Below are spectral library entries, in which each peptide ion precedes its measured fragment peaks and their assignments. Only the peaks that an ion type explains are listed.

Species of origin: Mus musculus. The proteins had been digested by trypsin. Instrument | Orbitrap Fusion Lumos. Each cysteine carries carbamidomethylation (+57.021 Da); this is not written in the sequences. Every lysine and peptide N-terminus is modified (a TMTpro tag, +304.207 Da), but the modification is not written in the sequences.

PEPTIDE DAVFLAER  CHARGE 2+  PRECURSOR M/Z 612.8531
102.056 = 13 (Imm-E) / 112.087 = 18 (Imm-R-NH3) / 120.081 = 40 (Imm-F) / 158.093 = 16 (y1-NH3) / 175.120 = 100 (y1)
304.166 = 11 (y2) / 305.217 = 20 (cleaved tag) / 318.182 = 12 (y5^2) / 358.176 = 9 (y3-NH3) / 375.198 = 9 (y3)
420.244 = 18 (b1) / 431.270 = 10 (int(AVFL)) / 488.285 = 10 (y4) / 491.283 = 18 (b2) / 590.349 = 39 (b3)
737.419 = 39 (b4) / 805.457 = 86 (y7)
Assignment confidence: high

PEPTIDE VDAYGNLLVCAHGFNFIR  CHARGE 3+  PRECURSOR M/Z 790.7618
110.072 = 62 (Imm-H) / 120.081 = 21 (Imm-F) / 136.076 = 72 (Imm-Y) / 172.072 = 8 (int(GN)) / 175.120 = 37 (y1)
195.087 = 7 (int(HG)) / 305.217 = 18 (cleaved tag) / 369.134 = 7 (int(CAH)) / 404.284 = 16 (b1) / 445.737 = 12 (y7^2)
519.308 = 33 (b2) / 590.349 = 81 (b3) / 696.380 = 8 (y5) / 753.410 = 74 (b4) / 810.432 = 43 (b5)
873.434 = 7 (y7-NH3) / 890.468 = 31 (y7) / 896.478 = 15 (a6) / 924.478 = 100 (b6) / 961.510 = 22 (y8)
1009.564 = 7 (a7) / 1037.568 = 28 (b7) / 1104.505 = 7 (y9-NH3) / 1121.535 = 42 (y9) / 1150.634 = 6 (b8)
1220.605 = 33 (y10) / 1333.682 = 12 (y11) / 1334.685 = 13 (y11 M+1)
Assignment confidence: fairly high

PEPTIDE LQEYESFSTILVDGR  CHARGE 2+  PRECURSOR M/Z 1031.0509
120.081 = 11 (Imm-F) / 136.077 = 12 (Imm-Y) / 158.093 = 11 (y1-NH3) / 175.119 = 23 (y1) / 232.141 = 100 (y2)
305.215 = 29 (cleaved tag) / 390.303 = 11 (a1) / 418.302 = 19 (b1) / 542.289 = 8 (y5-NH3) / 546.358 = 14 (b2)
675.400 = 15 (b3) / 1094.584 = 10 (y10)
Assignment confidence: high